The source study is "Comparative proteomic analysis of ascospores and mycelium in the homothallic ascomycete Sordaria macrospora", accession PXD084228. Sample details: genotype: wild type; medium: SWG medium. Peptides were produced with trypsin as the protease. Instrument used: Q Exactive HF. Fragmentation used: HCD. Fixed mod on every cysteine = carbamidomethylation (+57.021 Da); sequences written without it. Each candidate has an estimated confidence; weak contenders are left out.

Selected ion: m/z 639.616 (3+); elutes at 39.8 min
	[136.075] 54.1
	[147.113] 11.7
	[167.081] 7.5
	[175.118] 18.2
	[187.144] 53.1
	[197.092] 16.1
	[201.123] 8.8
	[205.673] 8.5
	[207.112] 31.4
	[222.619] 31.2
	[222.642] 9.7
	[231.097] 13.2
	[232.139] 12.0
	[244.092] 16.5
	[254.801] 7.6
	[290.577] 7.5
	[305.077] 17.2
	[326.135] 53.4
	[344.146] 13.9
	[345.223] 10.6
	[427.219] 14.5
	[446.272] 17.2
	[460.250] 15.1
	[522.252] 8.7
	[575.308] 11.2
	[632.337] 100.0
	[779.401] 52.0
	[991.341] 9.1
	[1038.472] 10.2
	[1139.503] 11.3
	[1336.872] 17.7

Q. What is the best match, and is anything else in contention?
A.
1) AYEEHNSCFFGETIGR | almost certain

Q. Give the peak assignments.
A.
- Y immonium, 136.08
- y1+, 175.12
- a2+, 207.11
- internal ET, 231.10
- y2+, 232.14
- y3+, 345.22
- y4+, 446.27
- y5+, 575.31
- y6+, 632.34
- y7+, 779.40
- b8+, 991.34

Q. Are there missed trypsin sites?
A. Zero missed sites.